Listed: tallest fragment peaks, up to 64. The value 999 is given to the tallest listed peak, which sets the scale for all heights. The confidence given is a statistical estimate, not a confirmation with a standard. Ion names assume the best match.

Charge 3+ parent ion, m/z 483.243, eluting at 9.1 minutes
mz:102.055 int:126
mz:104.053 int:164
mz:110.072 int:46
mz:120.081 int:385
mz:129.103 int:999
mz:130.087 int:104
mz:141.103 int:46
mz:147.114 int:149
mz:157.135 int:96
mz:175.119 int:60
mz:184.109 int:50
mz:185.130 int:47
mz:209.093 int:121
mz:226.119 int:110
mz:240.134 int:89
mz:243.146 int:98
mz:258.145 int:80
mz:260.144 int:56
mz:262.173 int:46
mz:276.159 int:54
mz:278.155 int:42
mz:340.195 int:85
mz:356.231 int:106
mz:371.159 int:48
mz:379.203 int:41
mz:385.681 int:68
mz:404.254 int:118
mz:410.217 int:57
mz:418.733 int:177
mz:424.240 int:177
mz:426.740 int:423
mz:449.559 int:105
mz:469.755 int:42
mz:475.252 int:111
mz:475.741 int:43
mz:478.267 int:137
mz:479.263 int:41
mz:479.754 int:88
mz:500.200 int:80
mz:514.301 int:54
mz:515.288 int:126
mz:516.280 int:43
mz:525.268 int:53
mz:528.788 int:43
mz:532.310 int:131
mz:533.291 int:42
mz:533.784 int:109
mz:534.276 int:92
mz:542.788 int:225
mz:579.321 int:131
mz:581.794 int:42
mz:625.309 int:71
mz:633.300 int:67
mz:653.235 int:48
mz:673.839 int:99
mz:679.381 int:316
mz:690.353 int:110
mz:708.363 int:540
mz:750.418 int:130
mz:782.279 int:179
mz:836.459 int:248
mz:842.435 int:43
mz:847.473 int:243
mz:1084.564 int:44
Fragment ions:
147.114 → y1 +K
276.159 → y2 +E
404.254 → y3 +K
532.310 → y4 +Q
679.381 → y5 +F
340.195 → y5++
750.418 → y6 +A
847.473 → y7 +P
424.240 → y7++
581.794 → y10++ +ADE
625.309 → y11++ +S
673.839 → y12++ +P
449.559 → y12+++
129.103 → y1-H2O
130.087 → y1-NH3
514.301 → y4-H2O
515.288 → y4-NH3
479.754 → y8-H2O++
258.145 → a3
371.159 → internal-PSAD
500.200 → internal-PSADE
102.055 → E immonium
120.081 → F immonium
ID: TPSADEPAFQKEK 99%
Backbone bonds with an ion: 10 of 12; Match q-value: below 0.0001; Protein: succinate dehydrogenase (DEACI_2530, A0A8S0X5Q6); Position in protein: 414-426; Taxon: Acididesulfobacillus acetoxydans; Measured neutral mass: 1446.707 Da

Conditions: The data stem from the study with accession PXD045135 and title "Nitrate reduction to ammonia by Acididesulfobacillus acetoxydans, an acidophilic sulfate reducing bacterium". The specimen is from Acididesulfobacillus acetoxydans. Proteins were digested with trypsin. The instrument was Orbitrap Exploris 480, and the fragmentation method was HCD.